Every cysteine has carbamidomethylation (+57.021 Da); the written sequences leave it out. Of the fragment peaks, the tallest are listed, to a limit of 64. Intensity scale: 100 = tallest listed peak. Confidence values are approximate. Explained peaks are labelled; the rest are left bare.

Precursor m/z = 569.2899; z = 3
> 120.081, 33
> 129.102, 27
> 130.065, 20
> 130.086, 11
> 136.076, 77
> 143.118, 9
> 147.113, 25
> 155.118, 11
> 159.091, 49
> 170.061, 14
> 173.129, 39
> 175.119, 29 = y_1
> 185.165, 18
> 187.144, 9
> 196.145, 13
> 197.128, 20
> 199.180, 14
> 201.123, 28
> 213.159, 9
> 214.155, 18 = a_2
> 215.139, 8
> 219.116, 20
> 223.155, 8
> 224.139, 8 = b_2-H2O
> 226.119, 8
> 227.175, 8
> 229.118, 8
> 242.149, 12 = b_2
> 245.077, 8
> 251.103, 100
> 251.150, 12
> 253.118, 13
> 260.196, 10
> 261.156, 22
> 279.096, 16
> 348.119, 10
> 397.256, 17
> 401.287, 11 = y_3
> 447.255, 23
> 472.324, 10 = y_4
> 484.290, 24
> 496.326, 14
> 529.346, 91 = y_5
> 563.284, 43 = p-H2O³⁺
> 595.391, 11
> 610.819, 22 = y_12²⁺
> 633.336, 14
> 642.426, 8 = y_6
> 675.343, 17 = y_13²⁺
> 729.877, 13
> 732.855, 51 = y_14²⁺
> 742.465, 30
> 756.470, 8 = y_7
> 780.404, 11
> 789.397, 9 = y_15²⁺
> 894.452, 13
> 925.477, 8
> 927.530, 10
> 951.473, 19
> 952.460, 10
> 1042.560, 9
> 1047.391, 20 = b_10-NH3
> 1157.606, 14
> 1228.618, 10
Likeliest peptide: QLDEAQAGDNIGALLR and a sodium ion in place of a proton (+21.982 Da), position not fixed by the fragments 0.90
Observed mass: 1704.848 Da

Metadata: The proteins were cleaved with trypsin.